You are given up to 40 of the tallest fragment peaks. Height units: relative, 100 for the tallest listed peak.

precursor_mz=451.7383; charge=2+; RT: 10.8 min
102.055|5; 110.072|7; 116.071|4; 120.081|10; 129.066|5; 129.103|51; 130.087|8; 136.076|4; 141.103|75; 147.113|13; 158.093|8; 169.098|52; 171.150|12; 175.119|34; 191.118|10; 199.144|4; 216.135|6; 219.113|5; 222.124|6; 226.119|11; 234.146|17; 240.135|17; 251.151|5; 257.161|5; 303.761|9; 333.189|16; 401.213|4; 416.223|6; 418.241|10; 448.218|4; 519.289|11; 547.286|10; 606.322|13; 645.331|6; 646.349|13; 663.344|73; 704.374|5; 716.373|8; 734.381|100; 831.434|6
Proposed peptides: {"APAGSTGSVR": 0.99}
Molecular formula: C36H63N13O14 | Matched intensity: 67% | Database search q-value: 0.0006 | Source protein: Methylthioribose-1-phosphate isomerase (CG11334, Q9V9X4) | Organism: Drosophila melanogaster | Order not shown by the fragments: G7-V9
Annotation: 175.119 y1, 418.241 y4, 519.289 y5, 606.322 y6, 663.344 y7, 734.381 y8, 831.434 y9, 416.223 y9++, 169.098 b2, 240.135 b3, 158.093 y1-NH3, 257.161 y2-NH3, 401.213 y4-NH3, 645.331 y7-H2O, 716.373 y8-H2O, 222.124 b3-H2O, 141.103 a2, 129.066 internal AG, 226.119 internal PAG

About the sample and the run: The sample analysed here came from Drosophila melanogaster. The study asks how Drosophila Neuroligin 2 (DNlg2) controls F-actin assembly at the neuromuscular junction. Mass spectrometry was used to find DNlg2-interacting proteins. One experiment used GFP-Trap pull-down of EGFP-tagged DNlg2 against a GFP-only control. The other used GST pull-downs of the extracellular and intracellular DNlg2 fragments incubated with adult fly head lysate. Recorded for this sample: extract: affinity pull-down. The protein sample was treated with trypsin for digestion. Data were collected with HCD fragmentation on Q Exactive.